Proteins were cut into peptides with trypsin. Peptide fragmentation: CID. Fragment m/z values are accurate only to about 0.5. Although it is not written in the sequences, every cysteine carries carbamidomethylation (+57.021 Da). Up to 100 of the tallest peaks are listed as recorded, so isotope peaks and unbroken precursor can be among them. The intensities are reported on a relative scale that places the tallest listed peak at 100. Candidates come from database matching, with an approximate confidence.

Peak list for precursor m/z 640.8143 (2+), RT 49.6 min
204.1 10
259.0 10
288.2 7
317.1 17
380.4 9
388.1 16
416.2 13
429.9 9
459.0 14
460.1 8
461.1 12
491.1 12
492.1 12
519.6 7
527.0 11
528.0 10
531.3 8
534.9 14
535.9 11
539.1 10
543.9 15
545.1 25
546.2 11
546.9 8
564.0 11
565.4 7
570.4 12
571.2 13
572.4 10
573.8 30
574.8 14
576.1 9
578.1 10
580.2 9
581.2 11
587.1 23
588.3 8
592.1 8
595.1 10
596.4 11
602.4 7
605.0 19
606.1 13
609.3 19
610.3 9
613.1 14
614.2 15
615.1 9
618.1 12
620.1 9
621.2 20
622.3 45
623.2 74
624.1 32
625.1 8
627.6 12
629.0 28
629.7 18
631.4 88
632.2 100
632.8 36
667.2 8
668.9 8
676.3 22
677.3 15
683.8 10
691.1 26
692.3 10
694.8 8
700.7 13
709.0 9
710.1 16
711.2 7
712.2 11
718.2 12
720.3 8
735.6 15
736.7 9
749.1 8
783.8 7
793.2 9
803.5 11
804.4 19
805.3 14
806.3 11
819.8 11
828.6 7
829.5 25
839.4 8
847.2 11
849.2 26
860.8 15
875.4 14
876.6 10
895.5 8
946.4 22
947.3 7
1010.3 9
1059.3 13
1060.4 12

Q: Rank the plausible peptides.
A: EFEAQMEVLGK (99%)

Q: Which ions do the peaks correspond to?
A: 204.1 (y2), 317.1 (y3), 416.2 (y4), 676.3 (y6), 804.4 (y7), 875.4 (y8), 259.0 (b2-H2O), 388.1 (b3-H2O), 587.1 (b5-H2O), 718.2 (b6-H2O), 632.2 (precursor-H2O 2+), 632.8 (precursor-NH3 2+)

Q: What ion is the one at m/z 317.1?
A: mz=317.1; ion=y3; description=the last 3 residues (LGK), charge 1+

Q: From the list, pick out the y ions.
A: y2, y3, y4, y6, y7 and y8.